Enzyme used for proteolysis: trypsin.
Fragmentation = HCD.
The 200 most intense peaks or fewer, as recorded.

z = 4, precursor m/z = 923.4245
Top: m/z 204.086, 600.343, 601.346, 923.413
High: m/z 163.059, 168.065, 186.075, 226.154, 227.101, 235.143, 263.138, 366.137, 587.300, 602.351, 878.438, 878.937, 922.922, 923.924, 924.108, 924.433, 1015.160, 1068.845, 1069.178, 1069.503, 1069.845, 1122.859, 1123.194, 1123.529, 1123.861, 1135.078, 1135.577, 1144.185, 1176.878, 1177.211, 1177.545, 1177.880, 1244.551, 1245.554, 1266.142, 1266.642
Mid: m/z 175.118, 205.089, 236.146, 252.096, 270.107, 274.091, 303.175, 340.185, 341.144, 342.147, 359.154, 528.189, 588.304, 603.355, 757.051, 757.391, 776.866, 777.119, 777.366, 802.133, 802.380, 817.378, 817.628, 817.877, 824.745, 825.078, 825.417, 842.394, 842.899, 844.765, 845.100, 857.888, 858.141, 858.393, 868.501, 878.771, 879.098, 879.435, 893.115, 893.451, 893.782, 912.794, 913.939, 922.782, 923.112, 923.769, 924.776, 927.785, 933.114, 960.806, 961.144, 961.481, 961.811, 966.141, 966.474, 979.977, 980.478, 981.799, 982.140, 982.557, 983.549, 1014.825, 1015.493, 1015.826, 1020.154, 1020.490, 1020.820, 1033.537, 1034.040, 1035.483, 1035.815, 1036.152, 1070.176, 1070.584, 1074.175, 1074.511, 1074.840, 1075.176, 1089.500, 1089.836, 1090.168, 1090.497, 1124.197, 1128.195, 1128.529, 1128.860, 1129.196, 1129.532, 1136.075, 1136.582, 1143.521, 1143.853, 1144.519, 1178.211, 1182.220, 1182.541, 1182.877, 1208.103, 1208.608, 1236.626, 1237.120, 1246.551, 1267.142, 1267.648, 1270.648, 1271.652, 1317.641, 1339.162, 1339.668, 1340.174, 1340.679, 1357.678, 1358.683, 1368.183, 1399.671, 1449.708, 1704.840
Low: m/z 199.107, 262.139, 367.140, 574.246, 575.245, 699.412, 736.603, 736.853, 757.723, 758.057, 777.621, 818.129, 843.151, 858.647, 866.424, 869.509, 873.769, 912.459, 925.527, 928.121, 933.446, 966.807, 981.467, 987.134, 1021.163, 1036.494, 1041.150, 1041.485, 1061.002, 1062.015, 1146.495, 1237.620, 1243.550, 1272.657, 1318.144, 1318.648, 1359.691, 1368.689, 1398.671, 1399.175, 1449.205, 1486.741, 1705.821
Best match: VYPELPKPSISSN(HexNAc2Hex5Fuc1)NSKPVEDK (good)
Modified residues: an N-glycan of composition HexNAc2Hex5Fuc1 on N13
Chemical formula: C155H252N28O74
Calculated monoisotopic mass: 3689.6817 Da
Precursor mass error: -3.5 ppm
Bond coverage: 3 of 20
Precursor neutral mass: 3689.669 Da
Order not shown by the fragments: V1-Y2, P3-K16, P17-E19, D20-K21
Assignments: {"168.07": "HexNAc-2H2O", "186.08": "HexNAc-H2O", "204.09": "HexNAc", "205.09": "HexNAc iso1", "235.14": "a2", "236.15": "a2 iso1", "262.14": "y2", "263.14": "b2", "340.19": "int PEL", "366.14": "HexHexNAc", "367.14": "HexHexNAc iso1", "528.19": "Hex2HexNAc", "587.30": "y5", "588.30": "y5 iso1", "893.12": "Y1+Fuc+++", "893.45": "Y1+Fuc+++ iso1", "893.78": "Y1+Fuc+++ iso2", "960.81": "Y2+Fuc+++", "961.14": "Y2+Fuc+++ iso1", "961.48": "Y2+Fuc+++ iso2", "961.81": "Y2+Fuc+++ iso3", "966.14": "Y3+++", "966.47": "Y3+++ iso1", "966.81": "Y3+++ iso2", "1020.15": "Y4+++", "1020.49": "Y4+++ iso1", "1020.82": "Y4+++ iso2", "1021.16": "Y4+++ iso3", "1033.54": "y19++", "1034.04": "b19++", "1074.18": "Y5+++", "1074.51": "Y5+++ iso1", "1074.84": "Y5+++ iso2", "1075.18": "Y5+++ iso3", "1266.14": "Y1++", "1266.64": "Y1++ iso1", "1267.14": "Y1++ iso2", "1267.65": "Y1++ iso3", "1339.16": "Y1+Fuc++", "1339.67": "Y1+Fuc++ iso1", "1340.17": "Y1+Fuc++ iso2", "1340.68": "Y1+Fuc++ iso3"}